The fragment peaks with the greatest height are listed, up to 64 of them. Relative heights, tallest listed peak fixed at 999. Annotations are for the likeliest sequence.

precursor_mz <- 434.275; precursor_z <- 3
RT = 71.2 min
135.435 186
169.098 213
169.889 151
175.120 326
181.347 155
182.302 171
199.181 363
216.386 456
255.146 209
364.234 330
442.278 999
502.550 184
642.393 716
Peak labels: 175.12 y(1) +R, 442.28 y(4) +PAV, 364.23 b(3) +ILH, 199.18 a(2), 169.10 PA internal
Top candidate: ILHPATLLPAVR (90%)
Modifications: none; Theoretical neutral mass: 1299.8027 Da; Matched intensity: 50%; Backbone bonds with an ion: 3 of 11; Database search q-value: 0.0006; Organism: Proteus mirabilis; Measured neutral mass: 1299.803 Da

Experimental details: Species listed for the study: Candida albicans and Proteus mirabilis HI4320. Pellets were bead-beaten in SDS lysis buffer; supernatants were concentrated on C4 SPE. Proteins were reduced, alkylated, acetone-precipitated and digested with trypsin/LysC. Nano-LC on a 50 cm C18 column, positive ESI, Q Exactive HF data-dependent Top15 HCD, label-free. Conditions of this sample: strain: HI4320; medium: KBM cell culture medium; treatment: none (unconditioned medium); time: 5 h. The protease used was trypsin. Instrument of acquisition: Q Exactive HF.